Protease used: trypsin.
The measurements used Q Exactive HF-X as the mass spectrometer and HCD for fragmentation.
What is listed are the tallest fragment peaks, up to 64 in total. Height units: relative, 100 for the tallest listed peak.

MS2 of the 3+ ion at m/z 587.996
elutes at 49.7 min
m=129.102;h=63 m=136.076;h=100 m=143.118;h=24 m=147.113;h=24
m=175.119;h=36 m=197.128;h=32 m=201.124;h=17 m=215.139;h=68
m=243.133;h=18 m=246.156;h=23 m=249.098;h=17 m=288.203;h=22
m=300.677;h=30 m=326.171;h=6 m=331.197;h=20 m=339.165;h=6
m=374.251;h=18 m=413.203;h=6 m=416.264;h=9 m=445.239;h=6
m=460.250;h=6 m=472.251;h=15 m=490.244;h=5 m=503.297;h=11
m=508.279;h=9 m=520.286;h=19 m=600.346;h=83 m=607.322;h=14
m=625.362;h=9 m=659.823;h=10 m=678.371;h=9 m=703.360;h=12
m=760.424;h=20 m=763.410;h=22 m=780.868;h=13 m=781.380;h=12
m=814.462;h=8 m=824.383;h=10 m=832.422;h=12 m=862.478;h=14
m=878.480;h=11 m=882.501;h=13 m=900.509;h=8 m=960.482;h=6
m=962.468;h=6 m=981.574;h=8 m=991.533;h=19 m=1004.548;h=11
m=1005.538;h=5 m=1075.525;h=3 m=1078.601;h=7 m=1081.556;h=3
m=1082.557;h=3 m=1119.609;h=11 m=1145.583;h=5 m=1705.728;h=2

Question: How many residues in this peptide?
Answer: Length: 15 residues.

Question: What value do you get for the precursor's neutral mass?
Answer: 1760.966 Da; that is (m/z − 1.00728) times 3.

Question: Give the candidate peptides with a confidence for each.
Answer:
1. ELTSLVKEVYPEARK	99%

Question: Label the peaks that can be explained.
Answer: [(129.10, "y1-H2O"), (136.08, "immonium Y"), (147.11, "y1"), (201.12, "SL internal"), (215.14, "a2"), (243.13, "b2"), (300.68, "y5^2"), (326.17, "b3-H2O"), (374.25, "y3"), (413.20, "b4-H2O"), (503.30, "y4"), (600.35, "y5"), (625.36, "b6-H2O"), (760.42, "y13^2"), (763.41, "y6"), (862.48, "y7"), (882.50, "b8-H2O"), (900.51, "b8"), (981.57, "b9-H2O"), (991.53, "y8"), (1119.61, "y9")]

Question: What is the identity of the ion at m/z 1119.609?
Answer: The ion y9 accounts for m/z 1119.609: the last 9 residues (KEVYPEARK), charge 1+.

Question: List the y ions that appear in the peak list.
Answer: y1, y3, y4, y5, y6, y7, y8, y9 and y13.